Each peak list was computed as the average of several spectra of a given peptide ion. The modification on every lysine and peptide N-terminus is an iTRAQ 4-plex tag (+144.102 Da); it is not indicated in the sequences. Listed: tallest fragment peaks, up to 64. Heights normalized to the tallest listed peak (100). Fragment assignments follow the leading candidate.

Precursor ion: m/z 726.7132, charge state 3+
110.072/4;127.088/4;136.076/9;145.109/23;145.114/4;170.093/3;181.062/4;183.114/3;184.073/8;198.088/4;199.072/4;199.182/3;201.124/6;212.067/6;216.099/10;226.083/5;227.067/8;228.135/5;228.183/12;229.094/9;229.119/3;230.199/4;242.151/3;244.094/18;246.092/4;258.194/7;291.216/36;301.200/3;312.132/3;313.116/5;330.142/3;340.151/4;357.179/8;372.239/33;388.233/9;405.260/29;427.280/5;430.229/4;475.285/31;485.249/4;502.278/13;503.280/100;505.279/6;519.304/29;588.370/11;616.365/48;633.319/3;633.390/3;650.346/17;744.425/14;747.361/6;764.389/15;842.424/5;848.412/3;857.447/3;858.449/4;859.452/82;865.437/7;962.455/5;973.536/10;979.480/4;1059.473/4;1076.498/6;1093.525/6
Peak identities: 291.216 (y1 +K), 405.260 (y2 +N), 519.304 (y3 +N), 650.346 (y4 +M), 764.389 (y5 +N), 865.437 (y6 +T), 979.480 (y7 +N), 1093.525 (y8 +N), 258.194 (b1 +L), 372.239 (b3 +GG), 503.280 (b4 +M), 616.365 (b5 +I), 744.425 (b6 +Q), 859.452 (b7 +D), 388.233 (y2-NH3), 502.278 (y3-NH3), 633.319 (y4-NH3), 747.361 (y5-NH3), 848.412 (y6-NH3), 962.455 (y7-NH3), 1076.498 (y8-NH3), 842.424 (b7-NH3), 230.199 (a1), 475.285 (a4), 588.370 (a5), 198.088 (NT-H2O internal), 201.124 (DL-CO internal), 216.099 (NT internal), 228.135 (IN internal), 229.094 (NN internal), 229.119 (DL internal), 242.151 (IQ internal), 244.094 (QD internal), 246.092 (NM internal), 312.132 (NNT-H2O internal), 330.142 (NNT internal), 357.179 (IQD internal), 145.109 (intact tag)
Putative IDs:
1) LGGMIQDLINNTNMNNK	99%
Modifications: only the fixed ones
Elemental formula: C85[13C]6H156N26[15N]2O29S2
Explained intensity: 82%
Backbone bonds with an ion: 14 of 16
Order taken from the database: none

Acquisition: The biological material was derived from Plasmodium falciparum. Which fragmentation method? HCD.